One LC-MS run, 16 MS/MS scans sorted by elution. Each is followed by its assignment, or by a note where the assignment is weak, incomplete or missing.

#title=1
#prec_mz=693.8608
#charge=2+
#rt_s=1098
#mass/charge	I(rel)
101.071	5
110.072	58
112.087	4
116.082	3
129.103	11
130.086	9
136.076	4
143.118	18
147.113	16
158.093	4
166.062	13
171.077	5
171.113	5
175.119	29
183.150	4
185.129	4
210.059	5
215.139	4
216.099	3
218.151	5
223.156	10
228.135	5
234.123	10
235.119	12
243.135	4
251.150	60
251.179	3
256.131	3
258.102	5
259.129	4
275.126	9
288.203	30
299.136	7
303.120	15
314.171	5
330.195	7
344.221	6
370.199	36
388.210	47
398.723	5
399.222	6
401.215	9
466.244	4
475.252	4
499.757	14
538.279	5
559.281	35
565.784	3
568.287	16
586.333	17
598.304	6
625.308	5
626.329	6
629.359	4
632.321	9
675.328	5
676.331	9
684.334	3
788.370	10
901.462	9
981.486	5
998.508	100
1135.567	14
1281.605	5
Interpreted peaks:
175.119: y1
401.215: y3
538.279: y4
625.308: y5
788.370: y6
901.462: y7
998.508: y8
499.757: y8 2+
1135.567: y9
568.287: y9 2+
251.150: b2
388.210: b3
158.093: y1-NH3
981.486: y8-NH3
559.281: y9-H2O 2+
370.199: b3-H2O
223.156: a2
235.119: int. HP
275.126: int. HH
110.072: H immonium
112.087: R-NH3 immonium
136.076: Y immonium
Leading candidate: LHHPLYSHPER isolated at M+1 (0.99)
Backbone bonds with an ion: 8 of 10 | Organism: Caenorhabditis elegans

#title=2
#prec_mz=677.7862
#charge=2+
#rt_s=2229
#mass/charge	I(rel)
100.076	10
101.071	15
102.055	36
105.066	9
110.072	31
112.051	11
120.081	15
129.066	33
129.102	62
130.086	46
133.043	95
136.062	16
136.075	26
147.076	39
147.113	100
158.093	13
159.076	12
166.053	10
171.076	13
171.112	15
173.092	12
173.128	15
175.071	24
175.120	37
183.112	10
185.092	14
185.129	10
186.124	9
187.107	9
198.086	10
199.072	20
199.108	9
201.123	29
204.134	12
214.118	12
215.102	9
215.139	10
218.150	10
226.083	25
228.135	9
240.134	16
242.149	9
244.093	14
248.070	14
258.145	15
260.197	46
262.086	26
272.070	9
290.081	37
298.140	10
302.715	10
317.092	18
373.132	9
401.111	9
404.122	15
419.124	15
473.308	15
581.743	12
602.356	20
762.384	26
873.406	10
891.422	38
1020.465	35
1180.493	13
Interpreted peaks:
147.113: y1
260.197: y2
473.308: y4
602.356: y5
762.384: y6
891.422: y7
1020.465: y8
1180.493: y9
175.071: b2
129.102: y1-H2O
130.086: y1-NH3
873.406: y7-H2O
581.743: y9-H2O 2+
317.092: b3-H2O
147.076: a2
401.111: int. C(+57.02)EE-H2O
404.122: int. C(+57.02)EN
419.124: int. C(+57.02)EE
102.055: E immonium
133.043: C(cam) immonium
Leading candidate: SSC(+57.02)EEC(+57.02)ENVIK (0.99)
Backbone bonds with an ion: 8 of 10 | Organism: Caenorhabditis elegans

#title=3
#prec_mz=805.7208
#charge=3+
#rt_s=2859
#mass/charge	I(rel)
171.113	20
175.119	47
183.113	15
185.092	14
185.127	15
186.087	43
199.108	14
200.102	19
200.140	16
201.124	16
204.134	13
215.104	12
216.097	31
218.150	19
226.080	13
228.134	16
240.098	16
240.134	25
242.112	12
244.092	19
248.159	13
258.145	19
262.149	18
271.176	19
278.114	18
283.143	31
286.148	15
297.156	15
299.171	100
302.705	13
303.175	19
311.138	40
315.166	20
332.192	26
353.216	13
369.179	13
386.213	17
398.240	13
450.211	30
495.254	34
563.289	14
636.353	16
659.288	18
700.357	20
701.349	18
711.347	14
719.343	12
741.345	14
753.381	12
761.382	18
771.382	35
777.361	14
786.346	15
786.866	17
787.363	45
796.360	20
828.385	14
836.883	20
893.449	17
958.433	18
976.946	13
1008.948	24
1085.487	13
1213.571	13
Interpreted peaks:
175.119: y1
303.175: y2
450.211: y3
563.289: y4
700.357: y5
1213.571: y9
836.883: y13 2+
958.433: y15 2+
1008.948: y16 2+
171.113: b2
299.171: b3
398.240: b4
286.148: y2-NH3
386.213: y3-CH4SO
636.353: y5-CH4SO
777.361: y12-H2O 2+
828.385: y13-NH3 2+
271.176: a3
297.156: int. VTN-H2O
315.166: int. VTN
Leading candidate: LGQVTNETTQEQQEQHIM(+15.99)QR isolated at M+1 (0.99)
Backbone bonds with an ion: 11 of 19 | Organism: Caenorhabditis elegans

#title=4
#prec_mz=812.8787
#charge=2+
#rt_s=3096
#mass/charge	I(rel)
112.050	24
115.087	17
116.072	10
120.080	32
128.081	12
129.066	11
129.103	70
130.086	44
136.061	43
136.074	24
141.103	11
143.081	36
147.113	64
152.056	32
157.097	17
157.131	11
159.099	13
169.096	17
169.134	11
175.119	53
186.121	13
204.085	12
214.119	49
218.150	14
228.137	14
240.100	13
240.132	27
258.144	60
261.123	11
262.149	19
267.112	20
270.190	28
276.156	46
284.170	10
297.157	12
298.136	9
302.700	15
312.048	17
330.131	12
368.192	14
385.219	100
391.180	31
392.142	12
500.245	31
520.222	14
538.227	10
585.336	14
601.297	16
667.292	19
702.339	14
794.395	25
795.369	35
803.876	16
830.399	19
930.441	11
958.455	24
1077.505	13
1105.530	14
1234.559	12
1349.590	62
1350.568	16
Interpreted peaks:
147.113: y1
276.156: y2
391.180: y3
520.222: y4
667.292: y5
270.190: b2
385.219: b3
500.245: b4
601.297: b5
702.339: b6
830.399: b7
958.455: b8
1105.530: b9
1234.559: b10
1349.590: b11
129.103: y1-H2O
130.086: y1-NH3
258.144: y2-H2O
368.192: b3-NH3
803.876: precursor-H2O 2+
392.142: int. FED
120.080: F immonium
Leading candidate: RLN(+0.98)DTTQQFEDEK (0.99)
Backbone bonds with an ion: 11 of 12 | Organism: Caenorhabditis elegans

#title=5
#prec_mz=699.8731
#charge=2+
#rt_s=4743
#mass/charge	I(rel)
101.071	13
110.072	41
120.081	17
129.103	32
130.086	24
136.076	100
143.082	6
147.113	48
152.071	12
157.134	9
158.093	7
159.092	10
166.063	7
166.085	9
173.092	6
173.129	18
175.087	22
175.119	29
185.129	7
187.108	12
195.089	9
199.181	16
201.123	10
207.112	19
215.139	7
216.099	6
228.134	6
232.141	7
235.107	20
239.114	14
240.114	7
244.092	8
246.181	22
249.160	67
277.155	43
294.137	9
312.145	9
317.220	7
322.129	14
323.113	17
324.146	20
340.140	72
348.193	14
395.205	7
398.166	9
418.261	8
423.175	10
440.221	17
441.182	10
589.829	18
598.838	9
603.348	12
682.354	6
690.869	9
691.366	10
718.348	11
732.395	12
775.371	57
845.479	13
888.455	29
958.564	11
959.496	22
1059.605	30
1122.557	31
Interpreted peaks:
147.113: y1
246.181: y2
317.220: y3
418.261: y4
603.348: y6
732.395: y7
845.479: y8
958.564: y9
1059.605: y10
598.838: y11 2+
340.140: b2
441.182: b3
129.103: y1-H2O
130.086: y1-NH3
589.829: y11-H2O 2+
322.129: b2-H2O
423.175: b3-H2O
175.087: a1
312.145: a2
690.869: precursor-H2O 2+
691.366: precursor-NH3 2+
110.072: H immonium
159.092: W immonium
Leading candidate: W(+15.99)HTLIEANTAVK (0.75) / something unlisted (0.25)

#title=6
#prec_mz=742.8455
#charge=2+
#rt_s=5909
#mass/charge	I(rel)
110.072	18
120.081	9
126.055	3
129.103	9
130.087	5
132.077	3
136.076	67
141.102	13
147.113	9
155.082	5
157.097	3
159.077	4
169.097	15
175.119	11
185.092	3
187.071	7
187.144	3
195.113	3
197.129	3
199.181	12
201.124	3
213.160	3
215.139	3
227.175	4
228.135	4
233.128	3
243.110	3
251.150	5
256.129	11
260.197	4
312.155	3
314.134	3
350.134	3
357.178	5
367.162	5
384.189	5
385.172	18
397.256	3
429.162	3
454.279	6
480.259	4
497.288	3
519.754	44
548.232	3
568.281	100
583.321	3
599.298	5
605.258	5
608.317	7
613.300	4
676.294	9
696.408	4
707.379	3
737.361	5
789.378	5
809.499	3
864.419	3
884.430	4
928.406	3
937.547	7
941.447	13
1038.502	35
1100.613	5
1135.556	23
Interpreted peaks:
175.119: y1
480.259: y4
608.317: y5
737.361: y6
884.430: y7
941.447: y8
1038.502: y9
519.754: y9 2+
1135.556: y10
568.281: y10 2+
187.071: b2
350.134: b3
159.077: a2
155.082: int. PG
195.113: int. PP
120.081: F immonium
136.076: Y immonium
Leading candidate: DAYPPGFEQGTFR (0.99)
Backbone bonds with an ion: 9 of 12 | Organism: Caenorhabditis elegans

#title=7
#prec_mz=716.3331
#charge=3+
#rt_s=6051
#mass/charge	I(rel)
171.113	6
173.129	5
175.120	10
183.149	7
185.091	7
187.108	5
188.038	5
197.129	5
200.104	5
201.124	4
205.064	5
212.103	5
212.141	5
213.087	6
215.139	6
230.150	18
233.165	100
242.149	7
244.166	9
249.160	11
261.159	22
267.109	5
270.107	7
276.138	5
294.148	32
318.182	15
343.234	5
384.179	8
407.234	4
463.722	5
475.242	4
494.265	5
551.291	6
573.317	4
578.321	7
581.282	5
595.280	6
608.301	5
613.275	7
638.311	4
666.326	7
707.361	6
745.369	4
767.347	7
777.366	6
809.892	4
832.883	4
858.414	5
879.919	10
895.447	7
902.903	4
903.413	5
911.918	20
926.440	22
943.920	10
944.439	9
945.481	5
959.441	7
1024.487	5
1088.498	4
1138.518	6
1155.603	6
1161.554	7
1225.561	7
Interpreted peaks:
175.120: y1
551.291: y4
666.326: y5
926.440: y7
463.722: y7 2+
1138.518: y9
475.242: b4
638.311: b5
767.347: b6
384.179: b6 2+
Leading candidate: HSHLYELQ(+0.98)PDPYDFTQR (0.75) / something unlisted (0.25)

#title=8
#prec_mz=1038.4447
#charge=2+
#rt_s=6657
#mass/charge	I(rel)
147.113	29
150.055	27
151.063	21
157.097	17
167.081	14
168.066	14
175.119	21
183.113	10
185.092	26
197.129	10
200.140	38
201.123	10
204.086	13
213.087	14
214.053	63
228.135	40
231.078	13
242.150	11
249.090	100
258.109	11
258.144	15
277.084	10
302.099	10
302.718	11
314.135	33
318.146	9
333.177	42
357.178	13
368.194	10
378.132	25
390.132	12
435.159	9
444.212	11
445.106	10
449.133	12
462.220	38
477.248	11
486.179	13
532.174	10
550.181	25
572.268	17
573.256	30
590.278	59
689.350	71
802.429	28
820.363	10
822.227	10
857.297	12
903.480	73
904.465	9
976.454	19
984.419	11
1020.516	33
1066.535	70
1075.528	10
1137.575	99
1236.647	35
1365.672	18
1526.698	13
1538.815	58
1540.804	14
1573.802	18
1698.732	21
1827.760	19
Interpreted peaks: none made
Leading candidate: no peptide assigned

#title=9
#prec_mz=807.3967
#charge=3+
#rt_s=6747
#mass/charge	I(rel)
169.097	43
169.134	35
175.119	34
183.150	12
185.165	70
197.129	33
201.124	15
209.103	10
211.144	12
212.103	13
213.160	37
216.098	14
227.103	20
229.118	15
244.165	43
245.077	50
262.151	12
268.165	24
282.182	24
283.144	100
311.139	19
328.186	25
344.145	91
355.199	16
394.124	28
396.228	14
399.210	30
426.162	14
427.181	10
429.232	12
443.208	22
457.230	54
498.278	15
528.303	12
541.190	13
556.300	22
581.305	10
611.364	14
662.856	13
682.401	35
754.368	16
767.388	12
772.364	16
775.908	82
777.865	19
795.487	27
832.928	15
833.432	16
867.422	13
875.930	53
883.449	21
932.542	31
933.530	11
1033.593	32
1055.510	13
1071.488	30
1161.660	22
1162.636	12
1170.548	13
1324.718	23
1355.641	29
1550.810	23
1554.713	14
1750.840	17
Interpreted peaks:
175.119: y1
262.151: y2
399.210: y3
498.278: y4
611.364: y5
682.401: y6
795.487: y7
932.542: y8
1033.593: y9
1161.660: y10
1324.718: y11
662.856: y11 2+
1550.810: y13
775.908: y13 2+
832.928: y14 2+
883.449: y15 2+
311.139: b2
426.162: b3
541.190: b4
767.388: y13-NH3 2+
283.144: a2
344.145: int. DDL
394.124: int. YDD
833.432: y14 2+ isotope
Leading candidate: FYDDLTNPEYQTHLALVHSR isolated at M+1 (0.99)
Backbone bonds with an ion: 17 of 19 | Organism: Caenorhabditis elegans

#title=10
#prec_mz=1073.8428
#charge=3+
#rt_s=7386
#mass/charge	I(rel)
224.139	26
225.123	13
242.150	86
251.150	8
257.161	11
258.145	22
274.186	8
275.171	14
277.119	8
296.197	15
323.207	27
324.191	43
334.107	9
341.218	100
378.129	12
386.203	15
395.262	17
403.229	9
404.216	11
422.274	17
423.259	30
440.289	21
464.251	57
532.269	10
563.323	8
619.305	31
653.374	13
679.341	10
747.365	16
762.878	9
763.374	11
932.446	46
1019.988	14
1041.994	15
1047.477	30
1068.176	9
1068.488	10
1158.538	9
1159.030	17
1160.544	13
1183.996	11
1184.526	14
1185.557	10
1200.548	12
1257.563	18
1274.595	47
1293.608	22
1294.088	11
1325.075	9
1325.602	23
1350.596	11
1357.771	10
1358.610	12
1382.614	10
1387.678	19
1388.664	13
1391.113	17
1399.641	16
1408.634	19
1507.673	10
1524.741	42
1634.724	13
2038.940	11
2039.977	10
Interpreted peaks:
275.171: y2
404.216: y3
532.269: y4
619.305: y5
747.365: y6
932.446: y8
1047.477: y9
1160.544: y10
1274.595: y11
1387.678: y12
1524.741: y13
762.878: y13 2+
2038.940: y18
1019.988: y18 2+
1158.538: y20 2+
1325.075: y23 2+
242.150: b2
341.218: b3
440.289: b4
1408.634: b25 2+
257.161: y2-H2O
258.145: y2-NH3
386.203: y3-H2O
1257.563: y11-NH3
224.139: b2-H2O
225.123: b2-NH3
323.207: b3-H2O
324.191: b3-NH3
422.274: b4-H2O
423.259: b4-NH3
1350.596: b12-NH3
1399.641: b25-H2O 2+
1068.176: precursor-NH3 3+
251.150: int. IH
334.107: int. GEM(+15.99)
763.374: y13 2+ isotope
Leading candidate: QLVVMGEM(+15.99)NYGENTIHININ(+0.98)GQQSQEQK (0.85) / QLVVM(+15.99)GEMNYGENTIHININ(+0.98)GQQSQEQK (0.10)
Positional isomers that this scan does not fully resolve.
Backbone bonds with an ion: 17 of 27 | Organism: Caenorhabditis elegans

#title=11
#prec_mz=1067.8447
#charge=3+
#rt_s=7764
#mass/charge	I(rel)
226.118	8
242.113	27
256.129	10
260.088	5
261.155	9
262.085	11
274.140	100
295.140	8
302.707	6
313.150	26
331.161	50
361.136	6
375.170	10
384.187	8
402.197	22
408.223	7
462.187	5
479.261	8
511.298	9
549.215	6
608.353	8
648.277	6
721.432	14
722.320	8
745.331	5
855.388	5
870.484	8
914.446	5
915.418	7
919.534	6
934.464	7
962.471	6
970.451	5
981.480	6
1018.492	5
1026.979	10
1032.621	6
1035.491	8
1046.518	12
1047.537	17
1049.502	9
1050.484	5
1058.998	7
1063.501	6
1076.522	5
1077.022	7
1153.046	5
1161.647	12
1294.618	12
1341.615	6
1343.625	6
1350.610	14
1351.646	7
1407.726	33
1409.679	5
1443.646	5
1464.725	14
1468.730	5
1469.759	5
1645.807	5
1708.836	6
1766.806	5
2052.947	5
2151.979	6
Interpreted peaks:
274.140: y3
331.161: y4
402.197: y5
511.298: b5
608.353: b6
721.432: b7
919.534: b9
1032.621: b10
1161.647: b11
1407.726: b13
1708.836: b16
962.471: b19 2+
2052.947: b20
1026.979: b20 2+
1076.522: b21 2+
1350.610: b27 2+
256.129: y3-H2O
313.150: y4-H2O
384.187: y5-H2O
1443.646: y30-NH3 2+
1341.615: b27-H2O 2+
226.118: int. AGP
242.113: int. PSG
260.088: int. SGD
361.136: int. TSGD
1077.022: b21 2+ isotope
Leading candidate: LPSGRPLPTLEMDGPM(+15.99)GTGEVSTTSGDVAGPSA isolated at M+1 (0.85) / LPSGRPLPTLEMDGP(+15.99)MGTGEVSTTSGDVAGPSA isolated at M+1 (0.15)
Positional isomers that this scan does not fully resolve.
Backbone bonds with an ion: 15 of 32 | Organism: Caenorhabditis elegans

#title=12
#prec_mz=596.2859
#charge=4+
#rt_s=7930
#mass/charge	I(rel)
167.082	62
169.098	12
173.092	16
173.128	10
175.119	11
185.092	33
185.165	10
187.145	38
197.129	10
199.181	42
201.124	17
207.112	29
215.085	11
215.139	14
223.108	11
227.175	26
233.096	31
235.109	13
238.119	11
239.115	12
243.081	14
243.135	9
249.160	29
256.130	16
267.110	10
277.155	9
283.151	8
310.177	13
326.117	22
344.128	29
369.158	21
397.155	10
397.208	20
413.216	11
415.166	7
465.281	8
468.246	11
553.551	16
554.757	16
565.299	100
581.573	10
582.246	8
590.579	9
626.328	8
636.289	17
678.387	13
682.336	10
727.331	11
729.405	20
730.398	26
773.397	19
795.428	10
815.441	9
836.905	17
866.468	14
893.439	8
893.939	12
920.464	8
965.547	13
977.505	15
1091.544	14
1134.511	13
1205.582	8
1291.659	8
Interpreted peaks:
310.177: y2
397.208: y3
468.246: y4
565.299: y5
283.151: y5 2+
678.387: y6
815.441: y7
1091.544: y9
1291.659: y11
836.905: y14 2+
893.439: y15 2+
243.081: b2-H2O
344.128: b3-H2O
415.166: b4-H2O
233.096: a2
238.119: int. PAS-H2O
256.130: int. PAS
893.939: y15 2+ isotope
Leading candidate: EMTAYLEDHSIFEHLPASYK isolated at M+1 (0.99)
Backbone bonds with an ion: 10 of 19 | Organism: Caenorhabditis elegans

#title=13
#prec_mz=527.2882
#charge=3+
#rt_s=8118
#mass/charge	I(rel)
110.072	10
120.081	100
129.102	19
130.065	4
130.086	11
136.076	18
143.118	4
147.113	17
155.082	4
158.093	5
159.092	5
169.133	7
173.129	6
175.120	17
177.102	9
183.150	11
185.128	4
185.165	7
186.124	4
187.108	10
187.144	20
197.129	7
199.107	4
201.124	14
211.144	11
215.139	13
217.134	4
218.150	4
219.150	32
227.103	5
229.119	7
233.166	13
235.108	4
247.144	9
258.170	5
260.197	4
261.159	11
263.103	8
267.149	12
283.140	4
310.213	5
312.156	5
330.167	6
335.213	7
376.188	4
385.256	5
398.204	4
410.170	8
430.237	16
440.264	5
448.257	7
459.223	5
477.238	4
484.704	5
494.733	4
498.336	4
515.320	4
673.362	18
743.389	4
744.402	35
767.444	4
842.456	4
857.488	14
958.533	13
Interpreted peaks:
175.120: y1
430.237: y4
673.362: y6
744.402: y7
857.488: y8
958.533: y9
247.144: b2
158.093: y1-NH3
219.150: a2
312.156: int. DIT-H2O
330.167: int. DIT
376.188: int. FDI
410.170: int. FFD
477.238: int. FDIT
120.081: F immonium
Leading candidate: VFFDITIAGK(+58.01)PTGR (0.75) / something unlisted (0.25)

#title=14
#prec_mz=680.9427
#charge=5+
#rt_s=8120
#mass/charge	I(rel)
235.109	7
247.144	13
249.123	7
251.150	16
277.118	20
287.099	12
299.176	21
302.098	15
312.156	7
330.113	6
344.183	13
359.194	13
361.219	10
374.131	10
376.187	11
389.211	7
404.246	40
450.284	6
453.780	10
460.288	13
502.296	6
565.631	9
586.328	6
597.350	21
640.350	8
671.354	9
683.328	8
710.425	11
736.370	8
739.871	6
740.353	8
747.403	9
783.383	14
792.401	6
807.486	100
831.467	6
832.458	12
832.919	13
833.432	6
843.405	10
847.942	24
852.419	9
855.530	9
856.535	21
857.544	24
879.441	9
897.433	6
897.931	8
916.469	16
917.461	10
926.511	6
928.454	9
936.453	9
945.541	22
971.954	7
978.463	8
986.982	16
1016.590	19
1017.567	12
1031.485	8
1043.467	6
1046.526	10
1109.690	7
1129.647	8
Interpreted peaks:
361.219: y3
460.288: y4
597.350: y5
299.176: y5 2+
710.425: y6
807.486: y7
404.246: y7 2+
453.780: y8 2+
640.350: y12 2+
843.405: b15 2+
986.982: b18 2+
502.296: y9-H2O 2+
978.463: b18-NH3 2+
287.099: int. GND
302.098: int. GED
312.156: int. DVP
374.131: int. SGND
Leading candidate: TGEDSIRFTVNLHTNTADFSGNDVPLHVSVR isolated at M+2 (0.90)
Backbone bonds with an ion: 9 of 30 | Organism: Caenorhabditis elegans

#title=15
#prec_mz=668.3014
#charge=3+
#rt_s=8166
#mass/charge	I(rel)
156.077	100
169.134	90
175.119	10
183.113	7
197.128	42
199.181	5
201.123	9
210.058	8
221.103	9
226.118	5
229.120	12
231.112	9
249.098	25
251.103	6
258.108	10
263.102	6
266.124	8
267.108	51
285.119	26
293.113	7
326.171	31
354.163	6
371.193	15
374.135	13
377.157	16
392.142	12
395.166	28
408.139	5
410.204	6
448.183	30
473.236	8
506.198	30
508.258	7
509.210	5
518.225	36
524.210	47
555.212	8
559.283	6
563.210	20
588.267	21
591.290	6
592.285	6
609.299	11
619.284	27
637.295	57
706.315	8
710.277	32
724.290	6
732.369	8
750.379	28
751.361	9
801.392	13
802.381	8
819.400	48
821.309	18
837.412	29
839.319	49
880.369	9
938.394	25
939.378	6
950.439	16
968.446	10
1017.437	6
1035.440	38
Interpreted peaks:
156.077: y1
285.119: y2
448.183: y3
563.210: y4
710.277: y5
839.319: y6
938.394: y7
1035.440: y8
518.225: y8 2+
267.108: b2
395.166: b3
524.210: b4
637.295: b5
750.379: b6
837.412: b7
968.446: b8
821.309: y6-H2O
1017.437: y8-H2O
249.098: b2-H2O
377.157: b3-H2O
506.198: b4-H2O
619.284: b5-H2O
732.369: b6-H2O
819.400: b7-H2O
410.204: b7-H2O 2+
950.439: b8-H2O
609.299: a5
169.134: int. PV-CO
183.113: int. LS-H2O
197.128: int. PV
201.123: int. LS
229.120: int. VE
258.108: int. QE
263.102: int. FD
266.124: int. HQ
293.113: int. YE
326.171: int. PVE
371.193: int. QEL
374.135: int. EFD-H2O
392.142: int. EFD
408.139: int. DYE
473.236: int. PVEF
555.212: int. EFDY
588.267: int. PVEFD
Leading candidate: EHQELLSMPVEFDYEH (0.99)
Backbone bonds with an ion: 14 of 15 | Organism: Caenorhabditis elegans

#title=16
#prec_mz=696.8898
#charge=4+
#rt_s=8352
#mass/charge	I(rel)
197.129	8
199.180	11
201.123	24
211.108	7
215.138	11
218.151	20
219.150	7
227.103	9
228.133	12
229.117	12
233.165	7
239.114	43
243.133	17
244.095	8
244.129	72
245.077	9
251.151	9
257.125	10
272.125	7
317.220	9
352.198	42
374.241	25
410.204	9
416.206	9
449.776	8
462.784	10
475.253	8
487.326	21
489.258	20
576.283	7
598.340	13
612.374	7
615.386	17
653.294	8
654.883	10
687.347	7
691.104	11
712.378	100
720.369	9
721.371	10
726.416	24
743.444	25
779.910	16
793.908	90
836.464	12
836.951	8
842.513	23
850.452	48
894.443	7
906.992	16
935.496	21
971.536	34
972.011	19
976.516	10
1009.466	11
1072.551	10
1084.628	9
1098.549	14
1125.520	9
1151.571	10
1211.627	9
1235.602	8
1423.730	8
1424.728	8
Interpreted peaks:
218.151: y2
317.220: y3
374.241: y4
487.326: y5
615.386: y6
743.444: y7
842.513: y8
1084.628: y10
239.114: b2
352.198: b3
489.258: b4
712.378: b12 2+
475.253: b12 3+
793.908: b13 2+
850.452: b14 2+
906.992: b15 2+
201.123: y2-NH3
726.416: y7-NH3
215.138: int. EL-CO
228.133: int. VQ
229.117: int. LD
243.133: int. EL
244.095: int. NE
251.151: int. HI
257.125: int. QQ
Leading candidate: THIHPIRPNELDYILEVQQIGVAK isolated at M+1 (0.99)
Backbone bonds with an ion: 14 of 23 | Organism: Caenorhabditis elegans

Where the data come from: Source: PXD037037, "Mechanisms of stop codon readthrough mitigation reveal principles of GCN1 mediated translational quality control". Species listed for the study: Caenorhabditis elegans and Homo sapiens. The peptides come from proteins digested with trypsin. Mass spectrometer Q Exactive HF, fragmentation HCD.